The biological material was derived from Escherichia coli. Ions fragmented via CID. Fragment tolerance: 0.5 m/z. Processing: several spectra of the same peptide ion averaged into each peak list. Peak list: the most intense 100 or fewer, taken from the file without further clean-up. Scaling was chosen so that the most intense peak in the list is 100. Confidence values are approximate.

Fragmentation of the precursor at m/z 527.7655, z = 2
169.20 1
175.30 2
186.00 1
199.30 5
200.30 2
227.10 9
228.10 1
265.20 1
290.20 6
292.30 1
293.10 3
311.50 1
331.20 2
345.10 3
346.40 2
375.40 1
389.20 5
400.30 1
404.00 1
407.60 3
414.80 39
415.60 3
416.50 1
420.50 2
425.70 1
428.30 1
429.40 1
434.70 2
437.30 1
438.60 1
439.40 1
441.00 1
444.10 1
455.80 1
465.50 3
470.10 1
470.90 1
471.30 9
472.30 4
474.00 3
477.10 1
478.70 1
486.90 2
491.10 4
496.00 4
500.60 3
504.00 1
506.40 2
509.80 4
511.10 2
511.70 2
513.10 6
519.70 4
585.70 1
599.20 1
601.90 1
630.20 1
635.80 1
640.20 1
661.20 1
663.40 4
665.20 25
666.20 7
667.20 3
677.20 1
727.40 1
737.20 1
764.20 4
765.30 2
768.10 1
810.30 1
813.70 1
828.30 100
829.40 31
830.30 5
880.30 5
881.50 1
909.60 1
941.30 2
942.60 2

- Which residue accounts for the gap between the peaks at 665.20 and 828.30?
  Spacing 163.10 -> tyrosine (Y), residue mass 163.06.

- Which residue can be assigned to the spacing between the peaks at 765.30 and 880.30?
  Gap of 115.00 observed, consistent with residue mass 115.03 for aspartate (D).

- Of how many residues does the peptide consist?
  It has 8 residues.

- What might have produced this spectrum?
    LLYEM(+15.99)VDR (almost certain)

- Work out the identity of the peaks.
  828.30 y6; 414.80 y6^2+; 829.40 y6 13C; 665.20 y5; 471.30 y7^2+; 227.10 b2; 290.20 y2; 389.20 y3; 880.30 b7; 765.30 b6; 941.30 y7

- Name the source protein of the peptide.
  Polyphosphate kinase (ppk, P0A7B1), residues 513 to 520.